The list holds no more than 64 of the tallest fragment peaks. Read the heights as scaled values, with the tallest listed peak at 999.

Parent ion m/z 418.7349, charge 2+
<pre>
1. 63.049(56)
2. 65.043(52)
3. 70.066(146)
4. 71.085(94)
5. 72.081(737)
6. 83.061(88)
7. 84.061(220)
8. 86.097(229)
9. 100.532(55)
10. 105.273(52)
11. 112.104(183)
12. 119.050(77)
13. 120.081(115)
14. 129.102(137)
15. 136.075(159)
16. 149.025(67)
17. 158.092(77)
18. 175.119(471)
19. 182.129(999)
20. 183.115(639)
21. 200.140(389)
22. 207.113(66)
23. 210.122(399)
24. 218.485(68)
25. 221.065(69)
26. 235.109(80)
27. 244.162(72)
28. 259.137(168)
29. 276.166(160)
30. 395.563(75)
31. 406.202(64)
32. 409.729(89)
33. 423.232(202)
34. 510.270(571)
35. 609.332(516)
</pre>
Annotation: 72.081 is V immonium; 510.270 is y4; 609.332 is y5; 175.119 is y1; 210.122 is b2-H2O; 200.140 is a2; 423.232 is y3; 259.137 is y2-NH3; 276.166 is y2; 120.081 is F immonium; 409.729 is p-H2O(2+); 235.109 is int SF; 158.092 is y1-NH3; 207.113 is int SF-CO; 406.202 is y3-NH3
Best candidate: QVVSFTR
ID confidence: 99%
Chemical formula: C37H61N11O11
Error: +0.1 ppm
Bonds covered: 5 of 6
From protein: Penicillin-binding protein 2B (penA, P0A3M5)
Protein positions: 78-84
Taxon: Streptococcus pneumoniae
Residues the ladder does not order: Q1-V2

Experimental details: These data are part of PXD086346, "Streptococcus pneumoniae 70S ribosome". The sample material stems from Streptococcus pneumoniae TIGR4. Sample conditions: strain: TIGR4; material: purified 70S ribosome; extract: in-gel trypsin digest, three gel slices. Digestion of the proteins employed trypsin. Instrument: Q Exactive HF.